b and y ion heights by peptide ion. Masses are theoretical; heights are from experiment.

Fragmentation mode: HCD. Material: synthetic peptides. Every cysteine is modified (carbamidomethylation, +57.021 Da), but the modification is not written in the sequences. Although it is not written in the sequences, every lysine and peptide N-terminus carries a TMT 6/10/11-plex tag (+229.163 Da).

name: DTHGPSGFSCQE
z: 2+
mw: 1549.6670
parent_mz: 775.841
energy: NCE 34
mass_to_charge: [148.060, 276.119, 345.197, 412.709, 436.150, 441.219, 446.245, 514.754, 523.182, 558.270, 583.304, 638.285, 640.325, 702.314, 737.378, 824.410, 881.431, 911.356, 968.378, 1028.500, 1206.484]
RelativeIntensity: [12, 23, 59, 22, 15, 56, 34, 51, 6, 41, 100, 19, 79, 21, 6, 14, 24, 9, 10, 24, 9]
ann: ["y_1", "y_2", "b_1", "b_6++", "y_3", "b_7++", "b_2", "b_8++", "y_4", "b_9++", "b_3", "b_10++", "b_4", "b_11++", "b_5", "b_6", "b_7", "y_8", "y_9", "b_8", "y_11"]

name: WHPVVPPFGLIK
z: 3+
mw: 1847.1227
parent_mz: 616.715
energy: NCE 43
mass_to_charge: [277.158, 325.684, 375.218, 376.276, 416.250, 424.753, 452.297, 489.360, 500.823, 553.308, 602.444, 650.361, 659.465, 749.430, 806.534, 848.498, 903.586, 1000.639]
RelativeIntensity: [9, 7, 9, 51, 41, 4, 9, 37, 28, 100, 9, 7, 37, 19, 21, 7, 18, 8]
ann: ["b_2++", "b_3++", "b_4++", "y_1", "b_1", "b_5++", "y_6++", "y_2", "y_7++", "b_2", "y_3", "b_3", "y_4", "b_4", "y_5", "b_5", "y_6", "y_7"]

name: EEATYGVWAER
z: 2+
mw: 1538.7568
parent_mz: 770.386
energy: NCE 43
mass_to_charge: [175.119, 304.162, 359.213, 375.199, 488.255, 559.292, 561.278, 660.346, 717.368, 823.404, 880.425, 979.493, 981.479, 1052.516, 1181.559]
RelativeIntensity: [100, 6, 38, 9, 40, 28, 11, 38, 5, 15, 57, 11, 3, 6, 4]
ann: ["y_1", "y_2", "b_1", "y_3", "b_2", "b_3", "y_4", "y_5", "y_6", "b_5", "b_6", "b_7", "y_8", "y_9", "y_10"]

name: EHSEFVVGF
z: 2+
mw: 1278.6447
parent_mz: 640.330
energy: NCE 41
mass_to_charge: [166.086, 223.108, 322.176, 356.677, 359.213, 430.211, 496.272, 583.304, 712.346, 859.415, 958.483]
RelativeIntensity: [19, 14, 1, 100, 18, 40, 43, 23, 98, 47, 8]
ann: ["y_1", "y_2", "y_3", "b_4++", "b_1", "b_5++", "b_2", "b_3", "b_4", "b_5", "b_6"]

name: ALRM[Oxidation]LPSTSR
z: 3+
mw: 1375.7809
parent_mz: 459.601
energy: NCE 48
mass_to_charge: [175.119, 262.151, 274.145, 285.700, 301.207, 359.218, 363.199, 414.291, 415.760, 450.231, 547.283, 570.393, 660.367]
RelativeIntensity: [87, 18, 9, 59, 80, 4, 18, 61, 2, 42, 100, 2, 15]
ann: ["y_1", "y_2", "y_5++", "b_3++", "b_1", "b_4++", "y_3", "b_2", "b_5++", "y_4", "y_5", "b_3", "y_6"]

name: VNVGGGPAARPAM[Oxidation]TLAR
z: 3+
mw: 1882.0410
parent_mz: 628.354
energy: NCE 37
mass_to_charge: [175.119, 246.156, 329.239, 359.240, 388.210, 443.282, 460.288, 466.261, 501.779, 537.298, 542.350, 554.825, 599.371, 603.351, 638.870, 656.393, 671.356, 678.360, 713.414, 720.891, 762.911, 775.413, 777.912, 810.467, 819.453, 854.972, 881.504, 952.541]
RelativeIntensity: [100, 5, 49, 41, 12, 45, 11, 2, 1, 2, 20, 74, 13, 3, 7, 17, 10, 2, 92, 2, 14, 24, 16, 5, 13, 12, 12, 8]
ann: ["y_1", "y_2", "b_1", "y_3", "y_7++", "b_2", "y_4", "y_8++", "y_9++", "y_10++", "b_3", "b_10++", "b_4", "b_11++", "b_12++", "b_5", "y_14++", "y_6", "b_6", "y_15++", "b_14++", "y_7", "y_16++", "b_7", "b_15++", "b_16++", "b_8", "b_9"]

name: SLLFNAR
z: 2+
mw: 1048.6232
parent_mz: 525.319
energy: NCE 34
mass_to_charge: [175.119, 246.156, 317.202, 360.199, 430.286, 507.267, 543.370, 620.352, 690.439, 733.436, 804.482, 875.519]
RelativeIntensity: [66, 10, 26, 6, 48, 16, 100, 18, 63, 28, 63, 32]
ann: ["y_1", "y_2", "b_1", "y_3", "b_2", "y_4", "b_3", "y_5", "b_4", "y_6", "b_5", "b_6"]

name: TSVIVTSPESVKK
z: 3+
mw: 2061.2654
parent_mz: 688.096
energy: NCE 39
mass_to_charge: [331.218, 367.270, 376.276, 416.805, 418.250, 460.321, 517.318, 573.368, 616.884, 630.402, 667.408, 716.942, 729.471, 733.534, 773.484, 823.019, 830.518, 832.602, 844.006, 866.535, 917.551, 919.634, 1014.603, 1048.677, 1143.646, 1145.729, 1232.761, 1333.809, 1432.878]
RelativeIntensity: [46, 11, 63, 9, 59, 48, 99, 63, 28, 100, 71, 23, 42, 20, 15, 3, 17, 6, 5, 7, 20, 12, 1, 5, 3, 26, 10, 13, 5]
ann: ["b_1", "y_2++", "y_1", "y_3++", "b_2", "y_4++", "b_3", "y_6++", "y_7++", "b_4", "y_8++", "y_9++", "b_5", "y_2", "y_10++", "y_11++", "b_6", "y_3", "b_12++", "y_12++", "b_7", "y_4", "b_8", "y_5", "b_9", "y_6", "y_7", "y_8", "y_9"]

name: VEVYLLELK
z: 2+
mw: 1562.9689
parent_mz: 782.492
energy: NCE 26
mass_to_charge: [329.239, 376.276, 458.281, 489.360, 557.350, 618.402, 720.413, 731.486, 833.497, 844.570, 946.581, 1007.634, 1075.624, 1188.708, 1235.745]
RelativeIntensity: [100, 95, 41, 68, 78, 41, 39, 79, 40, 29, 73, 41, 83, 37, 65]
ann: ["b_1", "y_1", "b_2", "y_2", "b_3", "y_3", "b_4", "y_4", "b_5", "y_5", "b_6", "y_6", "b_7", "b_8", "y_8"]